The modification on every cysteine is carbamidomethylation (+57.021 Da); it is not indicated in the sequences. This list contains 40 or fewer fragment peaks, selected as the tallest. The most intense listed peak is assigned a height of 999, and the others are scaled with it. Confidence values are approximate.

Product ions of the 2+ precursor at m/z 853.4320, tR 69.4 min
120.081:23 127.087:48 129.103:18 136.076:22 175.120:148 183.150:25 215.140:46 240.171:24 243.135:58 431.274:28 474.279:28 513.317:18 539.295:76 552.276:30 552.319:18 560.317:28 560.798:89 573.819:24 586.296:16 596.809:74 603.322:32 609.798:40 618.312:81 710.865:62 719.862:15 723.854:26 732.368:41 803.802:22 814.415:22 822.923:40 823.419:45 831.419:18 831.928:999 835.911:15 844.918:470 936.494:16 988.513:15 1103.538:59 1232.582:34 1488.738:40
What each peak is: 175.120 = y1, 474.279 = y4, 603.322 = y5, 560.798 = y9++, 618.312 = y10++, 732.368 = y12++, 243.135 = b2, 988.513 = b8, 1103.538 = b9, 552.276 = b9++, 1232.582 = b10, 586.296 = y5-NH3, 609.798 = y10-NH3++, 723.854 = y12-NH3++, 215.140 = a2, 844.918 = p-NH3++, 120.081 = immonium F
Candidate sequences:
1. IELDDFVRDEAGK[+43.0058]R: more likely than not, 75%

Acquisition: Derived from Methanococcus maripaludis. Experimental condition: strain: JJ (DSM 2067); genome: CP026606; material: cells; medium: McSe medium. Protease: trypsin. Spectra were recorded on Q Exactive using HCD fragmentation.